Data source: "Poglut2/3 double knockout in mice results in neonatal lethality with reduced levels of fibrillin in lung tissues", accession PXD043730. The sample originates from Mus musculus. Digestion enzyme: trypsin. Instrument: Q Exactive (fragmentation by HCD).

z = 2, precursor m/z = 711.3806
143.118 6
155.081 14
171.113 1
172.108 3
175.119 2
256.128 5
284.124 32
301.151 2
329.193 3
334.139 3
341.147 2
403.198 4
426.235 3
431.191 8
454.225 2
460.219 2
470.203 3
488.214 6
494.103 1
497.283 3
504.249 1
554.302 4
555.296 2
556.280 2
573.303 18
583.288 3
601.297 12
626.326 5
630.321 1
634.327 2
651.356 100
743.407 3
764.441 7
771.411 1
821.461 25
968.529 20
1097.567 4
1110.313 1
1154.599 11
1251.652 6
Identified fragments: a2 = 143.118, internal PG = 155.081, b2 = 171.113, y1 = 175.119, internal PGE = 284.124, y3 = 329.193, internal GEF = 334.139, a5 = 426.235, internal PGEF = 431.191, b5 = 454.225, internal PGEFG = 488.214, y5 = 497.283, y6 = 554.302, a6 = 573.303, b6-H2O = 583.288, b6 = 601.297, y13++ = 626.326, y7-NH3 = 634.327, y7 = 651.356, y8 = 764.441, y9 = 821.461, y10 = 968.529, y11 = 1097.567, y12 = 1154.599, y13 = 1251.652
Sequence: GLPGEFGLPGPAGPR
Confidence: 0.99
Close rivals: none in contention
Chemical formula: C65H100N18O18
Calculated mass: 1420.7463 Da
Mass error: +0.2 ppm
Bonds covered: 11 of 14
Taxon: Mus musculus
Observed mass: 1420.747 Da